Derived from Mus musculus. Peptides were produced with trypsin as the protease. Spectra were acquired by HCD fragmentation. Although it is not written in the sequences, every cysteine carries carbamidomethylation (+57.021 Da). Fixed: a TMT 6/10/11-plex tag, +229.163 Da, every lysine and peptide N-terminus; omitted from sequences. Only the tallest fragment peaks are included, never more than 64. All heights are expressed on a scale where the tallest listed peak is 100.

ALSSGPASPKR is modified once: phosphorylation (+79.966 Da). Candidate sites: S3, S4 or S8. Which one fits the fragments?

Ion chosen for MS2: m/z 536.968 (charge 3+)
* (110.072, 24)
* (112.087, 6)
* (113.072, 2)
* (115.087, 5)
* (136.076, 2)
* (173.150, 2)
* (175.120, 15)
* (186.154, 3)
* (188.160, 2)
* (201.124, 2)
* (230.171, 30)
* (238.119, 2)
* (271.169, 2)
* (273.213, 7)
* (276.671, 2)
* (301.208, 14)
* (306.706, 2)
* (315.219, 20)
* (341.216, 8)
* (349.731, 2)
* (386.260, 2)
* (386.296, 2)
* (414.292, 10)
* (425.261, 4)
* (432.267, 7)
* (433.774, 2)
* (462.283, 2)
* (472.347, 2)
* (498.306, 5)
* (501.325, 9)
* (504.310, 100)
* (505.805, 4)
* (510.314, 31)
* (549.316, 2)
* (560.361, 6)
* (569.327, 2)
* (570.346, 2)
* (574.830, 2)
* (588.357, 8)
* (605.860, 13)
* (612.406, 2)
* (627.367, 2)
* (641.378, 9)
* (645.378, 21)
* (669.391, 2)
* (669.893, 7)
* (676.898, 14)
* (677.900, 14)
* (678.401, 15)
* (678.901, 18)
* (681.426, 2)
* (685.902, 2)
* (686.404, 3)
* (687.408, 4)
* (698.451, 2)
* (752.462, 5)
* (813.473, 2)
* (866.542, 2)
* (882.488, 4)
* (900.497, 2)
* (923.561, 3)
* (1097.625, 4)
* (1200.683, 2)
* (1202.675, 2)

Ion(s) b4 at 588.357, b5 at 645.378 and b7 at 813.473: match for S8, no match for S4. b3 at 501.325, b4 at 588.357 and b5 at 645.378: consistent with S8, not with S3. The site of modification is S8; the peptide is ALSSGPAS[Phospho]PKR.

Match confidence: 99%
Peak assignments:
112.087: imm R-NH3
175.120: y1
201.124: int. LS
230.171: tag ion
273.213: a1
301.208: b1
306.706: y3-NH3 2+
315.219: y3 2+
349.731: y4-H3PO4 2+
386.296: a2
414.292: b2
433.774: y6-H3PO4 2+
462.283: y7-H3PO4 2+
501.325: b3
504.310: p-H3PO4 3+
505.805: y8-H3PO4 2+
549.316: y9-H3PO4 2+
560.361: a4
570.346: b4-H2O
588.357: b4
605.860: y10-H3PO4 2+
612.406: y3-NH3
627.367: b5-H2O
645.378: b5
698.451: y4-H3PO4
813.473: b7
866.542: y6-H3PO4
882.488: b8-H3PO4
923.561: y7-H3PO4
1097.625: y9-H3PO4